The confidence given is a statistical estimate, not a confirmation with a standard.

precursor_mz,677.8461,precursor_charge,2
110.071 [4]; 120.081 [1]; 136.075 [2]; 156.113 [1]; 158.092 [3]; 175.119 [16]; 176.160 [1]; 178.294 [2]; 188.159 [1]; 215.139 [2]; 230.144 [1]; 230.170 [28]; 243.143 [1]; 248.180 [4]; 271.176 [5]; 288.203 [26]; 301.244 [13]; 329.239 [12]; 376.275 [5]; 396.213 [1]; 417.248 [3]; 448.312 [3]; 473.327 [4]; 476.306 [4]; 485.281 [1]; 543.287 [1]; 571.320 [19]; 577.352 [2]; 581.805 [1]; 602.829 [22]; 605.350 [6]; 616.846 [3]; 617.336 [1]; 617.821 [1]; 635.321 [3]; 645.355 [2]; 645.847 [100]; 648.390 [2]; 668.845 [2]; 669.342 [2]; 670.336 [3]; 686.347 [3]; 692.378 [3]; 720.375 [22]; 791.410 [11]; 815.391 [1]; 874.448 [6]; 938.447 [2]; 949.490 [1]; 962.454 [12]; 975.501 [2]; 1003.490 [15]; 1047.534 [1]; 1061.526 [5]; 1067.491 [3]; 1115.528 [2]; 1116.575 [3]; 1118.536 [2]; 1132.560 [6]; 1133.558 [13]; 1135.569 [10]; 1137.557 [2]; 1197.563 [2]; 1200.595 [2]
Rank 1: [TMT6plex]-VFEDAM[Oxidation]EIR 99%
PTMs: a TMT 6/10/11-plex tag on the N-terminus and oxidation on M6 | Monoisotopic mass: 1353.6801 Da | Matched intensity: 74% | Cleavages seen: 8 of 8 | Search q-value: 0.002 | From protein: Nucleolin (Ncl, P09405) | Position in protein: 414-422 | Species: Mus musculus | Measured neutral mass: 1353.678 Da | Peptide ends: one end was not made by the enzyme | Order taken from the database: none
Fragment annotation: 120.081: Imm-F; 158.092: y1-NH3; 175.119: y1; 230.170: whole tag; 271.176: y2-NH3; 288.203: y2; 301.244: a1; 329.239: b1; 417.248: y3; 448.312: a2; 476.306: b2; 571.320: y5-CH4SO; 577.352: a3; 605.350: b3; 635.321: y5; 645.847: precursor-CH4SO^2; 668.845: precursor-H2O^2; 669.342: precursor-H2O^2 13C; 686.347: y6-CH4SO; 692.378: a4; 720.375: b4; 791.410: b5; 815.391: y7-CH4SO; 874.448: b6-CH4SO; 938.447: b6; 962.454: y8-CH4SO; 1003.490: b7-CH4SO; 1067.491: b7; 1116.575: b8-CH4SO

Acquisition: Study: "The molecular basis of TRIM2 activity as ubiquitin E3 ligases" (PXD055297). Species listed for the study: Homo sapiens and Mus musculus. The enzyme used for digestion was trypsin. Fragmentation method: HCD.